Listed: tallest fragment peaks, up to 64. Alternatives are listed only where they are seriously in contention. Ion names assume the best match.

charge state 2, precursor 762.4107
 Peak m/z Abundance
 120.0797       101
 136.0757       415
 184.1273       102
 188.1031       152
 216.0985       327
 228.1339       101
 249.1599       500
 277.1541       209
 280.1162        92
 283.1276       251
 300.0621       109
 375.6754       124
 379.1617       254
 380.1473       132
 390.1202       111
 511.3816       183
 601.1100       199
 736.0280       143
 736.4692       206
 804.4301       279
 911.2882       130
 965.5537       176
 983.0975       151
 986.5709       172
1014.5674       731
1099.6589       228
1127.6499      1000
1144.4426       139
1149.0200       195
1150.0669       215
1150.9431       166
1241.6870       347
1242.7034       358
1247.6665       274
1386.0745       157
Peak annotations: 283.1276 -> y2 | 1247.6665 -> y10 | 277.1541 -> b2 | 804.4301 -> b6 | 1014.5674 -> b8 | 1127.6499 -> b9 | 1241.6870 -> b10 | 379.1617 -> y3-H2O | 380.1473 -> y3-NH3 | 249.1599 -> a2 | 986.5709 -> a8 | 1099.6589 -> a9 | 188.1031 -> int NT-CO | 216.0985 -> int NT | 228.1339 -> int IN | 136.0757 -> immonium Y
Proposed peptide: YIIEREPLINTY (confidence 90%)
Formula: C71H110N16O21
Calculated mass: 1522.8031 Da
Precursor error: +2.4 ppm
Intensity explained: 64%
Bond coverage: 5 of 11
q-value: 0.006
Protein match: Trafficking protein particle complex subunit 5 (TRAPPC5, Q8IUR0)
Protein positions: 116-127
Neutral mass: 1522.807 Da
Order not shown by the fragments: Y1-I2, I3-E6, P7-L8, T11-Y12

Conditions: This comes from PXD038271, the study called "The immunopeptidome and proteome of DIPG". Species of origin: Homo sapiens. Conditions of this sample: strain: SU-DIPG38; material: cultured cells; health: diffuse intrinsic pontine glioma; medium: tumor stem medium; extract: HLA-A2 peptide pull-down (BB7.2); method: Q Exactive Plus, nanoLC-MS/MS DDA. No protease step here; the peptides were measured undigested.